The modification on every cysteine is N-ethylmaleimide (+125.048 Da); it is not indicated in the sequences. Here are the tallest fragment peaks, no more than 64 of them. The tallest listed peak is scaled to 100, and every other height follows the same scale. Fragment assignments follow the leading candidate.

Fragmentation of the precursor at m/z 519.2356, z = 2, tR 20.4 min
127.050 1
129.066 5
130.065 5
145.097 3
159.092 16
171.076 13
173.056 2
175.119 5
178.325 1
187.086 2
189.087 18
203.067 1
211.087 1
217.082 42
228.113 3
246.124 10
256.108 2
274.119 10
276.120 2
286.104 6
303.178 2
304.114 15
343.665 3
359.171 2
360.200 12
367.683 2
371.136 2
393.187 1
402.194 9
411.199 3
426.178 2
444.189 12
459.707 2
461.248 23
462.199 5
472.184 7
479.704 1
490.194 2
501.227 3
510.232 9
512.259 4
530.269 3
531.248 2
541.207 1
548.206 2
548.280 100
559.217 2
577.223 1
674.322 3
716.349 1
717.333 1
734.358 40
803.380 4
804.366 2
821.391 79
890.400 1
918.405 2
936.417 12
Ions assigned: [(175.12, "y1"), (303.18, "y2"), (360.20, "y3"), (461.25, "y4"), (548.28, "y5"), (734.36, "y6"), (367.68, "y6²⁺"), (821.39, "y7"), (411.20, "y7²⁺"), (936.42, "y8"), (217.08, "b2"), (304.11, "b3"), (490.19, "b4"), (577.22, "b5"), (530.27, "y5-H2O"), (531.25, "y5-NH3"), (716.35, "y6-H2O"), (717.33, "y6-NH3"), (359.17, "y6-NH3²⁺"), (803.38, "y7-H2O"), (804.37, "y7-NH3"), (402.19, "y7-H2O²⁺"), (918.41, "y8-H2O"), (459.71, "y8-H2O²⁺"), (286.10, "b3-H2O"), (472.18, "b4-H2O"), (559.22, "b5-H2O"), (189.09, "a2"), (276.12, "a3"), (462.20, "a4"), (510.23, "parent-H2O²⁺"), (203.07, "int(DS)"), (246.12, "int(SW-CO)"), (256.11, "int(SW-H2O)"), (274.12, "int(SW)"), (159.09, "imm W")]
Suggested sequence: TDSWSTGQR
How sure: confident
Modifications: none; Order not fixed by the main ion series: none

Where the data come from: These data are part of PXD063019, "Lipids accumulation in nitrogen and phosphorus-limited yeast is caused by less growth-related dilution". The study's record names Yarrowia lipolytica and Rhodotorula toruloides. The study tests whether lipid accumulation in nitrogen- or phosphorus-limited oleaginous yeasts comes from higher lipid biosynthetic flux or from less dilution by growth, using 13C-glucose tracing and quantitative proteomics in Rhodotorula toruloides and Yarrowia lipolytica. These runs are label-free, absolute-quantification proteomics of R. toruloides lysate spiked with the UPS2 standard and fractionated by reverse-phase HPLC. The sample: strain: IFO0880; material: cells; method: label-free data-dependent acquisition, Orbitrap Fusion Lumos. Protease for the digest: trypsin. Ions fragmented via HCD.